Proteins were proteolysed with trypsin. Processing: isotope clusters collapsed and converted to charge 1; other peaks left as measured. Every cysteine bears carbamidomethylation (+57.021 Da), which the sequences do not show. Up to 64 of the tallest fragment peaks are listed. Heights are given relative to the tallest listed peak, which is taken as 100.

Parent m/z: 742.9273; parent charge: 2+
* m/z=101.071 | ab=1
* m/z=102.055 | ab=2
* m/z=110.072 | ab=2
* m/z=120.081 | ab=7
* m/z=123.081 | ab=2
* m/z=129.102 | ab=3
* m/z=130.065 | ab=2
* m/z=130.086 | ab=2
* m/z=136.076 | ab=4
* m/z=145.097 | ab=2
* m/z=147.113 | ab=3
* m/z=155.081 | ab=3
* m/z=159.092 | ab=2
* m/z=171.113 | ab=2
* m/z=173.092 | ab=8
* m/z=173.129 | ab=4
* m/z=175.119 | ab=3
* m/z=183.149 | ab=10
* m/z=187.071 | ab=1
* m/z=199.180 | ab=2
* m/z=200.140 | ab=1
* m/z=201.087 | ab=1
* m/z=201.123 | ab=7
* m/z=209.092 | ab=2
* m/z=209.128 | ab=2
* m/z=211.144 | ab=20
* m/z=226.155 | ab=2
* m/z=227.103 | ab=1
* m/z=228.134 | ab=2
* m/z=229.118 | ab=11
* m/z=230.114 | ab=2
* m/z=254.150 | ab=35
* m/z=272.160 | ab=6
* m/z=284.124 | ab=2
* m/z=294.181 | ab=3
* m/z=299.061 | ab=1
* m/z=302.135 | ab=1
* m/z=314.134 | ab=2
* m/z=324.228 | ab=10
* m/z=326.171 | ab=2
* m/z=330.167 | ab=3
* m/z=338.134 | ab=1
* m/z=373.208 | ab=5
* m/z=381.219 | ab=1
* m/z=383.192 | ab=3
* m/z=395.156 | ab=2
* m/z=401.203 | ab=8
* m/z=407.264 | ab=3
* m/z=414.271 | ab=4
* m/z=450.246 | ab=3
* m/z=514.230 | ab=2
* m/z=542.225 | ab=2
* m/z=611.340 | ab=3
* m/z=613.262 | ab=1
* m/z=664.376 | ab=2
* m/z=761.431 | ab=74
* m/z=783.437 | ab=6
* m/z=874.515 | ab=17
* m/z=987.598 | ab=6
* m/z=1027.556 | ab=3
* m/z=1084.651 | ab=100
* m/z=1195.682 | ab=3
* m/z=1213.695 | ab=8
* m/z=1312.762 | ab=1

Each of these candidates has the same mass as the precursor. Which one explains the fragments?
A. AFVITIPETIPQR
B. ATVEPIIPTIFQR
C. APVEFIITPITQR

B, peptide ATVEPIIPTIFQR. Looking at matched b and y ions, we get 1 for A, 14 for B and 1 for C.

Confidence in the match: 0.99
Identified fragments: 101.071 Imm-Q, 102.055 Imm-E, 120.081 Imm-F, 145.097 a2, 155.081 b2-H2O, 173.092 b2, 173.129 int. TV-CO, 175.119 y1, 183.149 int. PI-CO, 201.123 int. TV, 209.092 int. EP-H2O, 211.144 int. PI, 227.103 int. EP, 229.118 int. VE, 254.150 b3-H2O, 272.160 b3, 324.228 int. PII, 326.171 int. VEP, 330.167 int. TVE, 373.208 a4, 381.219 y6(2+), 383.192 b4-H2O, 401.203 b4, 450.246 y3, 611.340 b6, 664.376 y5, 761.431 y6, 874.515 y7, 987.598 y8, 1084.651 y9, 1195.682 y10-H2O, 1213.695 y10, 1312.762 y11